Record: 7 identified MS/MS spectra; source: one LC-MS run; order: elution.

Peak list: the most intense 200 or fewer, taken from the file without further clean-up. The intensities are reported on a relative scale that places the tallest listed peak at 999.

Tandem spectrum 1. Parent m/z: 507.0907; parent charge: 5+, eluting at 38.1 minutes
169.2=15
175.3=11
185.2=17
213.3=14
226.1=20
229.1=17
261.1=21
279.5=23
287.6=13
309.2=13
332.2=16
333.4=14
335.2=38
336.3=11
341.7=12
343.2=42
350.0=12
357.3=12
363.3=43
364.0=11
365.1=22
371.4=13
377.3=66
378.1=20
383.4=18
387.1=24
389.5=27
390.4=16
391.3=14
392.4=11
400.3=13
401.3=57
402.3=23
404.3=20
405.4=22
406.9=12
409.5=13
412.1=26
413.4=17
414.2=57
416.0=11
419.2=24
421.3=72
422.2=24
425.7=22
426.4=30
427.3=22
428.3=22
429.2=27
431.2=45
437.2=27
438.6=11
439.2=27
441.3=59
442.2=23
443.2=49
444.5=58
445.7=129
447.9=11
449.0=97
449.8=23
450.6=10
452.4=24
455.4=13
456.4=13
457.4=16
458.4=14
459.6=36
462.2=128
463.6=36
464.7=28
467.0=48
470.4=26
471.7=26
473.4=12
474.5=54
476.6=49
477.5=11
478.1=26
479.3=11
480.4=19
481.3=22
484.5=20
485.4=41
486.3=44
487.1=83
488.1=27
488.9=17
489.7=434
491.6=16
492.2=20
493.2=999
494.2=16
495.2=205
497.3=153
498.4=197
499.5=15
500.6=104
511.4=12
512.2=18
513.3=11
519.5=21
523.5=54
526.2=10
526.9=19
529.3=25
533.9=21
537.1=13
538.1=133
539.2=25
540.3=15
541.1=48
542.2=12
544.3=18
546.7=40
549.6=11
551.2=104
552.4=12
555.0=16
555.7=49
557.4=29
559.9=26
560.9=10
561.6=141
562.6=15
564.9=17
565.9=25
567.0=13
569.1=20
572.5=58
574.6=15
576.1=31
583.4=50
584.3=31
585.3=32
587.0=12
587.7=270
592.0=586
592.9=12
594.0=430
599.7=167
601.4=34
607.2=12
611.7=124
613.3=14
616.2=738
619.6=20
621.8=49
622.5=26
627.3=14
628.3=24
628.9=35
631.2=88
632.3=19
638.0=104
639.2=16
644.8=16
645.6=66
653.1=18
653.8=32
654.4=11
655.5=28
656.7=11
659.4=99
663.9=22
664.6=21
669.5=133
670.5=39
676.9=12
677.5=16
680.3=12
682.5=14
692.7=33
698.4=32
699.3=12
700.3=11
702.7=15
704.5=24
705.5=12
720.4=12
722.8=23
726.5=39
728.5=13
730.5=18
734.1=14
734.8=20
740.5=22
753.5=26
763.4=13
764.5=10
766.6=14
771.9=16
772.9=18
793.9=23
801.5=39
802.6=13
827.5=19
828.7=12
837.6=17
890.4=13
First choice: APYPKPVPPPVKPAQHSAPNTPLK
Probability correct: 0.95
Mods: none; Theoretical neutral mass: 2530.4060 Da; Matched intensity: 11%; Bond coverage: 7 of 23; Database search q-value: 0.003
Fragment annotation:
b4 429.2
b5 557.4
y16+++ 561.6
y17+++ 594.0
y12++ 631.2
y19+++ 659.4
y6 669.5
y6 isotope 670.5
y7 740.5
b7 753.5

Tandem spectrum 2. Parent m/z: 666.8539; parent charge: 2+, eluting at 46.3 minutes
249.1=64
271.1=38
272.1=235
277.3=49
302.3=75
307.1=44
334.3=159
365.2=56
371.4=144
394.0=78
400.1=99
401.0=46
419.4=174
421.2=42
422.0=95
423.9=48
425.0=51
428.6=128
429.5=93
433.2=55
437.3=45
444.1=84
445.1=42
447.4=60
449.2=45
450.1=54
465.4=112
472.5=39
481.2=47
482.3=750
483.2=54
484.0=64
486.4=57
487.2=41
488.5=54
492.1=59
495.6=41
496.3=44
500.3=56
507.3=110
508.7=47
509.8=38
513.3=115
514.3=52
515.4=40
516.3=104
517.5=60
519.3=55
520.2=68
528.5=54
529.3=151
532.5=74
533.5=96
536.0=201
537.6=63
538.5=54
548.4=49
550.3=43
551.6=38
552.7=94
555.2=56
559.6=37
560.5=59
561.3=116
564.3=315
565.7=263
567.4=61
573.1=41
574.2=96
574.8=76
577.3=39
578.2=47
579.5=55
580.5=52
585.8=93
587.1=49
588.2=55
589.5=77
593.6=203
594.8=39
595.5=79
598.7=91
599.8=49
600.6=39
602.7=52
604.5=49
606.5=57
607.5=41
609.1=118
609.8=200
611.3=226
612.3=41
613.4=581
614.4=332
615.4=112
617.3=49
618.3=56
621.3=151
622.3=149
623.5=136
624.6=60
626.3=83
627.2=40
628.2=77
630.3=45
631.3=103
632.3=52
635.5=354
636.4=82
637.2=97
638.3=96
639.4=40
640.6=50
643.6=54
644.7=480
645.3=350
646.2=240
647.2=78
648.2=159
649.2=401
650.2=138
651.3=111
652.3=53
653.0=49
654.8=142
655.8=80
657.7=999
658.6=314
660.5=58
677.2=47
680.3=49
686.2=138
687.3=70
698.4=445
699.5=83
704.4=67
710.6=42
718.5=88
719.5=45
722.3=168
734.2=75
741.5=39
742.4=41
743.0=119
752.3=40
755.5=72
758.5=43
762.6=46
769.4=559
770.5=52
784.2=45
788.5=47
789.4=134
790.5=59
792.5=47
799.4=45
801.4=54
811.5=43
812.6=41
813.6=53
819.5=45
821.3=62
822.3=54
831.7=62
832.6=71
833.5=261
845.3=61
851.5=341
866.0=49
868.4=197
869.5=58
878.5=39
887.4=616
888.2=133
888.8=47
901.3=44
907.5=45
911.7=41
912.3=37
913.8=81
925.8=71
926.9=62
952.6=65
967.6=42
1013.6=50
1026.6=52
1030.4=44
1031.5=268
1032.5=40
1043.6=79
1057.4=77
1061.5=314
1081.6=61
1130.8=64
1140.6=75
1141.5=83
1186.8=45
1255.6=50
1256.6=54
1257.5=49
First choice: AMVYVASEPIPR
Probability correct: 0.99
Mods: none; Theoretical neutral mass: 1331.6908 Da; Matched intensity: 26%; Bond coverage: 8 of 11; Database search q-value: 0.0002
Fragment annotation:
y2 272.1
y4 482.3
y4 isotope 483.2
y9++ 516.3
b5 564.3
y5 611.3
y5 isotope 612.3
b6-H2O 617.3
y11++ 631.3
precursor-H2O++ 657.7
y6 698.4
y6 isotope 699.5
b7 722.3
y7 769.4
y7 isotope 770.5
b8 or y8-NH3 851.5
y8 868.4
y8 isotope 869.5
y9 1031.5
y9 isotope 1032.5
b10 1061.5
b11-H2O 1140.6

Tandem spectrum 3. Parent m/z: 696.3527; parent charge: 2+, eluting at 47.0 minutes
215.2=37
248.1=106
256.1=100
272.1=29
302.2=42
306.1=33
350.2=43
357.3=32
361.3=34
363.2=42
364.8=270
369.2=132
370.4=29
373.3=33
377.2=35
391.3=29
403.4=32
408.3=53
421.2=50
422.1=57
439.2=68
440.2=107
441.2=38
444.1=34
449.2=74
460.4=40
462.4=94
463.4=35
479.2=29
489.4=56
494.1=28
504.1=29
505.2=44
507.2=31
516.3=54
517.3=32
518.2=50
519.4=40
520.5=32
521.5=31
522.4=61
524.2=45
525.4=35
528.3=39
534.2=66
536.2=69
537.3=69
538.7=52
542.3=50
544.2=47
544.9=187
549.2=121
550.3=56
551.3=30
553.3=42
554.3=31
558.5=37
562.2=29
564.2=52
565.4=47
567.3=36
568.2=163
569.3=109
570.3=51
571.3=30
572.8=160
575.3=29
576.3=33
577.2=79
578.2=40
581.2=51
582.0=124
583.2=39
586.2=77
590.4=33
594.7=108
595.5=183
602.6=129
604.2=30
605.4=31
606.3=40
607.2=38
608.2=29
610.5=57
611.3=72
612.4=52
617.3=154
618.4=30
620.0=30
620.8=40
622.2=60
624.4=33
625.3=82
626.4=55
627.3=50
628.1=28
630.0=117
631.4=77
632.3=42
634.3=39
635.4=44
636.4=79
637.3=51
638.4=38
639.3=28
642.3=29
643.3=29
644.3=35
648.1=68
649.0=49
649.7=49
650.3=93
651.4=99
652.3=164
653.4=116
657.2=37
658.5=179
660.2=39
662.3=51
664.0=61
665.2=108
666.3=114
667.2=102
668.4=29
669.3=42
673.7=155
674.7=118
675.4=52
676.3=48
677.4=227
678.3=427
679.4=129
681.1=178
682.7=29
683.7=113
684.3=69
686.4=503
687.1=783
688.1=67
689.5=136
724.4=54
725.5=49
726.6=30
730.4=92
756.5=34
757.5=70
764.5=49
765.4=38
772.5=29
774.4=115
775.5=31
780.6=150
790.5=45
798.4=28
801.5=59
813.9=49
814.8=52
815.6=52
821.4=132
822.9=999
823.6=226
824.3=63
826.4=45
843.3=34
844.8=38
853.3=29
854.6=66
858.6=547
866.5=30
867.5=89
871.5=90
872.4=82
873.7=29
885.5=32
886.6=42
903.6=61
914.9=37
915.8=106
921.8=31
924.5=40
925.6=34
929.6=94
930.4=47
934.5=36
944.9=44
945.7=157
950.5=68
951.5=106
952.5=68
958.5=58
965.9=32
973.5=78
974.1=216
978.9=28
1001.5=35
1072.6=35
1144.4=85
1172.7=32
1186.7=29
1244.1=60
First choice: SFDLAGAQLQADR
Probability correct: 0.90
Mods: none; Theoretical neutral mass: 1390.6841 Da; Matched intensity: 12%; Bond coverage: 5 of 12; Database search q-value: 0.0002; Species: Acidithiobacillus caldus
Fragment annotation:
b3 350.2
b5-H2O 516.3
b5 534.2
y5 602.6
b7 662.3
precursor-H2O++ 687.1
y6 730.4
y8 858.6
y9 929.6
y9 isotope 930.4

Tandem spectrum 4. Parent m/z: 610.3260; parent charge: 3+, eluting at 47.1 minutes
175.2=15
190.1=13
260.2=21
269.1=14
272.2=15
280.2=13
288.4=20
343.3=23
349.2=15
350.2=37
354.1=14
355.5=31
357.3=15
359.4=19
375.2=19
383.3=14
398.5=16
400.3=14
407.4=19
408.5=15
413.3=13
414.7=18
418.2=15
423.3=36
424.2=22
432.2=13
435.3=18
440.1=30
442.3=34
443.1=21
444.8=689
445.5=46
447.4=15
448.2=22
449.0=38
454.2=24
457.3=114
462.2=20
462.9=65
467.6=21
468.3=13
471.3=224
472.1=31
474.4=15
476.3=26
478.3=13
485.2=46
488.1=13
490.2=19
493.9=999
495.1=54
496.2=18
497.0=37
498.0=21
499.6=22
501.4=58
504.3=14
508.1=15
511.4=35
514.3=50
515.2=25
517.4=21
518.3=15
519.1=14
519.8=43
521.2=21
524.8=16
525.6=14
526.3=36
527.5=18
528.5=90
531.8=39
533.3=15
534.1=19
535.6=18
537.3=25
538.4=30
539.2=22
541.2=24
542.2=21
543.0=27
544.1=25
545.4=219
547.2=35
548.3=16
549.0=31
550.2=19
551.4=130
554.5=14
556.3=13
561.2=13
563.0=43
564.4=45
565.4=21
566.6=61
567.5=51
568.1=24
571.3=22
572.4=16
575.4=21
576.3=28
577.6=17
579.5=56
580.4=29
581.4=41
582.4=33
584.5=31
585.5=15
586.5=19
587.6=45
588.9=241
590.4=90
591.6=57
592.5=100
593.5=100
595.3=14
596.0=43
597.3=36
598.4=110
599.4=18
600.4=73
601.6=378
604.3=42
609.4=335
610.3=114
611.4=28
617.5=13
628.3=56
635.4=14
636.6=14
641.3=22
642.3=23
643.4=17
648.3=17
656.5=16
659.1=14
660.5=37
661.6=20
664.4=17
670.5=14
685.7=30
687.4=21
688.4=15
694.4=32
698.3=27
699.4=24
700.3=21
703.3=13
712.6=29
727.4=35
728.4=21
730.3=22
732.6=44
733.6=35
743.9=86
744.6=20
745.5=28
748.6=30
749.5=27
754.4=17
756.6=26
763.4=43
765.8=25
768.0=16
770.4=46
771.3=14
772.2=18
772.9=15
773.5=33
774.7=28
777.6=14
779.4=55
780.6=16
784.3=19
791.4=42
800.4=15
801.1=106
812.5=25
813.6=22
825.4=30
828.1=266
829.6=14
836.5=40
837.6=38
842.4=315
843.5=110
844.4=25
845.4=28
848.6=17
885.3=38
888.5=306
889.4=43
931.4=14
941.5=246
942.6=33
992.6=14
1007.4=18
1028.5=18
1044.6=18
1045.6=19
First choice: LRLESDNIPYGEVAPR
Probability correct: 0.90
Mods: none; Theoretical neutral mass: 1827.9479 Da; Matched intensity: 25%; Bond coverage: 6 of 15; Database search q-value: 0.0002; Species: Acidithiobacillus caldus
Fragment annotation:
y4 442.3
y8++ 444.8
b8++ 471.3
b10-H2O++ 592.5
b10++ 601.6
y6 628.3
b13++ 743.9
y7 791.4
b15++ 828.1
y8 888.5
y8 isotope 889.4
b8 941.5
b8 isotope 942.6

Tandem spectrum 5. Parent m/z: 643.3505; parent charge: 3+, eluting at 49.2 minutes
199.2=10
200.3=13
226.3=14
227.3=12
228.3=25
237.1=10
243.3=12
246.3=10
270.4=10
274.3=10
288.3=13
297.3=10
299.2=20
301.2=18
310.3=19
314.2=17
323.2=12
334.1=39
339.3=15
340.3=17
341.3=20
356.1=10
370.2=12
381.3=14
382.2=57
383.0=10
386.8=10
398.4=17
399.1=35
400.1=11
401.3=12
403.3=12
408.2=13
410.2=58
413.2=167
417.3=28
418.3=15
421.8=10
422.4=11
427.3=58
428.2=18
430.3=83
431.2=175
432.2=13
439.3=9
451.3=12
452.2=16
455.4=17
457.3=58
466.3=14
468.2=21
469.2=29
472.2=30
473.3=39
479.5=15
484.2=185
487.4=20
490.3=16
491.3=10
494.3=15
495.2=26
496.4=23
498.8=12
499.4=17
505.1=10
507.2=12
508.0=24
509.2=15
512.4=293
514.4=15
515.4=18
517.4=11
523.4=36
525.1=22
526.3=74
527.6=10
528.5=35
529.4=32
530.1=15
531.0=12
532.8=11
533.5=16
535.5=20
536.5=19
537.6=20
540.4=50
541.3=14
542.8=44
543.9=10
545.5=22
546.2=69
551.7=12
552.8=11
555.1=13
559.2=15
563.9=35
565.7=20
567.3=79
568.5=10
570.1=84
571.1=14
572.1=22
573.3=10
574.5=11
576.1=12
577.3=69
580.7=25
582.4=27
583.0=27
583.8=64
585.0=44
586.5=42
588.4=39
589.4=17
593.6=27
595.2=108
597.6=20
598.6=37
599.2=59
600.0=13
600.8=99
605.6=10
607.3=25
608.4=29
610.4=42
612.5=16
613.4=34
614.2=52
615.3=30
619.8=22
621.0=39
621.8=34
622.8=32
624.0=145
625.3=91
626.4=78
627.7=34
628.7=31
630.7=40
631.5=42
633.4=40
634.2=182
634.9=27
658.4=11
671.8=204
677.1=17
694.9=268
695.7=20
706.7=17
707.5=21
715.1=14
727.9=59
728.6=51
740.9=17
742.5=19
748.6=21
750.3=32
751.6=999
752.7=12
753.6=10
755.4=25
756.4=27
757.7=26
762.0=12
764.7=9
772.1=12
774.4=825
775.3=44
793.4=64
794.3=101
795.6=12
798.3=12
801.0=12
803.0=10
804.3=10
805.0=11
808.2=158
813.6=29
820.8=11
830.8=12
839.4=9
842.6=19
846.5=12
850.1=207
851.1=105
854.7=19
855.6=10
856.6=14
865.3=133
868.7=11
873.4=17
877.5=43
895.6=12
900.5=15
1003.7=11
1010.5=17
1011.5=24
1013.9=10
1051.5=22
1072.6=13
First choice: AGANIITVHPEATIHLDR
Probability correct: 0.99
Mods: none; Theoretical neutral mass: 1927.0276 Da; Matched intensity: 26%; Bond coverage: 6 of 17; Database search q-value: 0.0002; Species: Acidithiobacillus caldus
Fragment annotation:
y7++ 413.2
b5 427.3
b5 isotope 428.2
b9-H2O++ or y11+++ 430.3
a6 512.4
y16+++ 600.8
y12++ or b14++ 694.9
y13++ 751.6
y14++ 808.2
y15++ 865.3
y9 1051.5

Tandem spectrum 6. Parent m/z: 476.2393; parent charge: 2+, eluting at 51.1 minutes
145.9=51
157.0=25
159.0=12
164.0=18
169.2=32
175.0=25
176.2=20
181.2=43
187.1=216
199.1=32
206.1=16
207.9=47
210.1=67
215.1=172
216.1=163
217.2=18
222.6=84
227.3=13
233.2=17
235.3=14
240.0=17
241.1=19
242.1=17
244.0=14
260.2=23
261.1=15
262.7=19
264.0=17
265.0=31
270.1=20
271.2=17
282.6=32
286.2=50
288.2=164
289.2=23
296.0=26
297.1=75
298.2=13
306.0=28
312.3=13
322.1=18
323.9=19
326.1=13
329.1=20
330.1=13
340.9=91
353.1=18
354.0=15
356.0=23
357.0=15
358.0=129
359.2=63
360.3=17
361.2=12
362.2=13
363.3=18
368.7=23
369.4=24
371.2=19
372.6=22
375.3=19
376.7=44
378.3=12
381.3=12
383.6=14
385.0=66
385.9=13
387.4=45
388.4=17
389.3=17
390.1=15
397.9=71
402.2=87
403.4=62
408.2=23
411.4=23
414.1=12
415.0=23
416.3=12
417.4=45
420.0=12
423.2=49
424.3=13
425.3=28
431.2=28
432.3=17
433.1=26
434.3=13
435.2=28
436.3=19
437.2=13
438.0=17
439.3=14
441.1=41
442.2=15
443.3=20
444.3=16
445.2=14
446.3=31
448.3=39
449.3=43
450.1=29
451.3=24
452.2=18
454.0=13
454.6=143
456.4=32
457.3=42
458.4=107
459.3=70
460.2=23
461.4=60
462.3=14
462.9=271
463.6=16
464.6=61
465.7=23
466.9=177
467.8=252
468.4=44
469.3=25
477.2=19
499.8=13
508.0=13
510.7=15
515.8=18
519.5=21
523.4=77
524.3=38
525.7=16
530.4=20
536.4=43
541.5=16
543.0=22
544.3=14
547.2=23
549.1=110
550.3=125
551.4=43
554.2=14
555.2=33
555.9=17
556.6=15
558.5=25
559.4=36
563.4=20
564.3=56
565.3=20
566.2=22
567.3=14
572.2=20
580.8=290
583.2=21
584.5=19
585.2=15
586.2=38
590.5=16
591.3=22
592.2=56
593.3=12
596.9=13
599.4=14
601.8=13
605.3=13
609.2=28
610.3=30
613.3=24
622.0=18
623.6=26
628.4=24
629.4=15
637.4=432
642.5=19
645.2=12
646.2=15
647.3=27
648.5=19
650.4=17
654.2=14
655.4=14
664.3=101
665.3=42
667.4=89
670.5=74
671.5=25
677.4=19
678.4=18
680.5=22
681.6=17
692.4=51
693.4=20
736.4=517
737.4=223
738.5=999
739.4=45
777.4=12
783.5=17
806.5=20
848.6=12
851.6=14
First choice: SQWFDIR
Probability correct: 0.99
Mods: none; Theoretical neutral mass: 950.4610 Da; Matched intensity: 16%; Bond coverage: 4 of 6; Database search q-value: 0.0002
Fragment annotation:
y1 175.0
b2-NH3 199.1
b2 216.1
y2 288.2
b3 402.2
y4 550.3
y4 isotope 551.4
b5 664.3
b5 isotope 665.3
y5 736.4
y5 isotope 737.4

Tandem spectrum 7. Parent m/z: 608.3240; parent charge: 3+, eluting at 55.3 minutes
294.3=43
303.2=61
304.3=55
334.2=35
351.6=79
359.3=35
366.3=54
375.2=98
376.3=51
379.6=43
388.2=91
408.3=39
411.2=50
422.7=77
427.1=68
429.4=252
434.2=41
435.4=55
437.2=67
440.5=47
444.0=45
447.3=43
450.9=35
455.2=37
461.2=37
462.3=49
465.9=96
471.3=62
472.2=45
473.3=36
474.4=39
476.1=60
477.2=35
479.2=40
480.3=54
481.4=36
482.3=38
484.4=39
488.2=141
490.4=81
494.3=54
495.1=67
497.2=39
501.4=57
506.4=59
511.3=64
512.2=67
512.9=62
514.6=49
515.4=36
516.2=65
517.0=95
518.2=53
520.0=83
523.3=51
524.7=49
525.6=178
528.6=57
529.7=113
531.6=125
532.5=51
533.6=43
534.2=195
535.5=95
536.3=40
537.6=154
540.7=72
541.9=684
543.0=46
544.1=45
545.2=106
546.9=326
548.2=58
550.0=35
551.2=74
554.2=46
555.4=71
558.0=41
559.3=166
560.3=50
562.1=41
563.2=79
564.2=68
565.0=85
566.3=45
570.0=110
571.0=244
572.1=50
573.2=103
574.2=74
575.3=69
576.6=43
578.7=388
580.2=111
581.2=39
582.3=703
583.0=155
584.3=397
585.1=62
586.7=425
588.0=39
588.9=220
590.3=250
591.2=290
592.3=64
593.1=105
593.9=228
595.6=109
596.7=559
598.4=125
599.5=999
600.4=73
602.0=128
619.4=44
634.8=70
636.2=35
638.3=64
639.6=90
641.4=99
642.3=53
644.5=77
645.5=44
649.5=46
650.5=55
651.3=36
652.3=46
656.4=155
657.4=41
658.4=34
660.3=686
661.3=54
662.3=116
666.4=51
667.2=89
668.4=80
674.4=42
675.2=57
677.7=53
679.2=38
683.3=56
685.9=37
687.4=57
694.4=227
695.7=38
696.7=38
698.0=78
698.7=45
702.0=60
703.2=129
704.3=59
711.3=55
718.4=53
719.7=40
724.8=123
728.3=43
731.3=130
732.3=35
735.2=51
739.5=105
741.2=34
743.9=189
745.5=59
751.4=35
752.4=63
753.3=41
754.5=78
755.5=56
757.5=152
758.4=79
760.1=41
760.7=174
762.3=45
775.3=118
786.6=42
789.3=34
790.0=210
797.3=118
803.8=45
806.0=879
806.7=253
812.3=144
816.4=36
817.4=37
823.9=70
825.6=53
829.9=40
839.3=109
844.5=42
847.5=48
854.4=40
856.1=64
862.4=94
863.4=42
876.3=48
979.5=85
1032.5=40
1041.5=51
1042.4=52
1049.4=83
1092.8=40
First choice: LALEQTPPELAGDIAER
Probability correct: 0.99
Mods: none; Theoretical neutral mass: 1821.9472 Da; Matched intensity: 17%; Bond coverage: 8 of 16; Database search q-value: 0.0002; Species: Acidithiobacillus caldus
Fragment annotation:
y3 375.2
y4 488.2
b9++ 490.4
b10++ 546.9
b5 555.4
b11++ 582.3
y11++ 584.3
b6 656.4
b6 isotope 657.4
y6 660.3
y6 isotope 661.3
b13++ 668.4
b14++ 724.8
y7 731.3
y7 isotope 732.3
b15++ 760.7
y8 844.5
b9 979.5

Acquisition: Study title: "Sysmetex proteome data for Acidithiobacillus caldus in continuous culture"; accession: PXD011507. The sample was sourced from Acidithiobacillus caldus. Recorded for this sample: strain: DSM 8584; genome: GCF_000175575.2; setting: axenic continuous culture, 38 °C; medium: Mackintosh basal salt medium with 5 mM potassium tetrathionate, pH 2.0. The sample was digested using trypsin. These are CID spectra acquired on LTQ Orbitrap Elite. Fragment masses are of low resolution, good to about 0.5 m/z.